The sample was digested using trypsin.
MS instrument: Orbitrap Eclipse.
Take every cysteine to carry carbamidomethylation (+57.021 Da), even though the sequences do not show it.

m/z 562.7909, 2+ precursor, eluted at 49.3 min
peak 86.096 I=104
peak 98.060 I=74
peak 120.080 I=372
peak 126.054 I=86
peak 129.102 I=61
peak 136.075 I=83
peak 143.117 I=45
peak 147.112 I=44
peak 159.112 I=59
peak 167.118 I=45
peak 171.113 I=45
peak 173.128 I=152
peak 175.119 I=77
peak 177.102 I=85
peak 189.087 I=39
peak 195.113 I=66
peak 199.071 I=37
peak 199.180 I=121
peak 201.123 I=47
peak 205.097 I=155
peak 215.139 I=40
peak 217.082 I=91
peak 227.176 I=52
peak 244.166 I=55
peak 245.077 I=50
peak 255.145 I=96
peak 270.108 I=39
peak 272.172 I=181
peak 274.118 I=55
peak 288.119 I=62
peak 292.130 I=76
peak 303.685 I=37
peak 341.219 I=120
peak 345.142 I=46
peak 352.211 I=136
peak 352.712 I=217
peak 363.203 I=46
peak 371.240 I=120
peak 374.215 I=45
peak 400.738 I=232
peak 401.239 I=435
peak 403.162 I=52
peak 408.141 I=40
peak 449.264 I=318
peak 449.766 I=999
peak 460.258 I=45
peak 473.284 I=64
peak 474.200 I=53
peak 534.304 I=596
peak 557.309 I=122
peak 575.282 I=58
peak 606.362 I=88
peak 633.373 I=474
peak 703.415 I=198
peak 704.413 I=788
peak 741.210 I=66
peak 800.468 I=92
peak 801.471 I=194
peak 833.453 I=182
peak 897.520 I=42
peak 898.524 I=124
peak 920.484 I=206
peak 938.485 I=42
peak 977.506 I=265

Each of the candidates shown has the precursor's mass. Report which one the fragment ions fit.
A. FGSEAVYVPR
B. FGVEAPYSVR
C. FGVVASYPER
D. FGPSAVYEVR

FGSEAVYVPR, listed as A. How many b and y ions does each candidate match? 12 for A, 4 for B, 4 for C and 4 for D.

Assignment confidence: almost certain
What each peak is:
ion	m/z
y6	704.413
y4	534.304
y5	633.373
immonium F	120.080
y9	977.506
y6²⁺	352.712
y8	920.484
y7	833.453
y2	272.172
b2	205.097
y3	371.240
y2-NH3	255.145
int SE	217.082
a2	177.102
immonium Y	136.075
y1	175.119
b3	292.130
int SEA	288.119
b3-H2O	274.118
b5-H2O	474.200
b4-H2O	403.162
int GSEA	345.142
int AV-CO	143.117
int AV	171.113
int SE-CO	189.087
int SEA-H2O	270.108
int SE-H2O	199.071